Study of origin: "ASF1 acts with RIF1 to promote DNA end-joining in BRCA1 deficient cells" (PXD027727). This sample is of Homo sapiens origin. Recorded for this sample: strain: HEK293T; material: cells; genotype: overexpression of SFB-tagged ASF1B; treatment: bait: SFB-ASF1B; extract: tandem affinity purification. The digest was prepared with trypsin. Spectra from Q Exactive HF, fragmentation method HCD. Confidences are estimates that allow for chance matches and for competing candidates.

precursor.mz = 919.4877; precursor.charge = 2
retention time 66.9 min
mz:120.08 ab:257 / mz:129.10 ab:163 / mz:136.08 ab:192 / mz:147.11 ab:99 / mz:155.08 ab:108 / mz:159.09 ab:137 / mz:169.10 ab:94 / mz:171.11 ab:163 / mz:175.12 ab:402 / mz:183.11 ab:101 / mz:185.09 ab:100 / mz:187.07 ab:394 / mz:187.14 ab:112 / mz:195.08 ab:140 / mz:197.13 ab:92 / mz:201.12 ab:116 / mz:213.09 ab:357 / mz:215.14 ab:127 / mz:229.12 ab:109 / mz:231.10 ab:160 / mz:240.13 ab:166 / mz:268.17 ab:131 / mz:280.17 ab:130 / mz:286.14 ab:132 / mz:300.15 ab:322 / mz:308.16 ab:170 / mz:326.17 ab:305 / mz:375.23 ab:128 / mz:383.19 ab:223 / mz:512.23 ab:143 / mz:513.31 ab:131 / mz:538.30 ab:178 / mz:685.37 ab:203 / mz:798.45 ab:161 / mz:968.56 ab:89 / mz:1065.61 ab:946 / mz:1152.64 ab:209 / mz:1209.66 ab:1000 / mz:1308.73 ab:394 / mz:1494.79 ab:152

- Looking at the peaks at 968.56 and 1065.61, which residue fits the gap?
  They sit 97.05 apart, and that matches proline (P) (residue mass 97.05).

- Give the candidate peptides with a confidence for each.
  ETLGEVGSPGLLFYSLR [firm]

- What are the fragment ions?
  imm(F) 120.08
imm(Y) 136.08
internal PG 155.08
internal LG 171.11
y1 175.12
internal SL-H2O 183.11
internal SP 185.09
internal GE 187.07
internal TL-CO 187.14
internal TL-H2O 197.13
internal SL 201.12
b2-H2O 213.09
internal TL 215.14
internal EV 229.12
b2 231.10
internal PGL 268.17
internal GEV 286.14
internal LGE 300.15
b3-H2O 326.17
y3 375.23
b4-H2O 383.19
b5-H2O 512.23
y4 538.30
y5 685.37
y6 798.45
y8 968.56
y9 1065.61
y10 1152.64
y11 1209.66
y12 1308.73
y14 1494.79

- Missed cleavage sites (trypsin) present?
  No.